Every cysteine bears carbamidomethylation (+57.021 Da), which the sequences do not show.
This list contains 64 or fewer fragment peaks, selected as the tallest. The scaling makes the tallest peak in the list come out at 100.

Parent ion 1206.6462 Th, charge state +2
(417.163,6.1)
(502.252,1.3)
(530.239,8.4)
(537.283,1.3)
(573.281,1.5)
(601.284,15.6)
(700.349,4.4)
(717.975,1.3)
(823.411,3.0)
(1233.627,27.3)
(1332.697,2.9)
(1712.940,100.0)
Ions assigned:
y7 823.411
y11 1233.627
y12 +V 1332.697
y16 1712.940
b3 +[Formyl]-WAM 417.163
b4 +L 530.239
b5 +A 601.284
b6 +V 700.349
a4 502.252
Putative peptide: [Formyl]-WAMLAVPGILVPEALGYGNWVK
Est. probability: 0.40
Precursor neutral mass: 2411.278 Da

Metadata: Organism of origin: Arabidopsis thaliana. Recorded for this sample: strain: Col-0; time: 2.5 weeks growth; medium: soil, 16 hour photoperiod. The enzyme used for digestion was trypsin. The mass spectrometer was Q Exactive.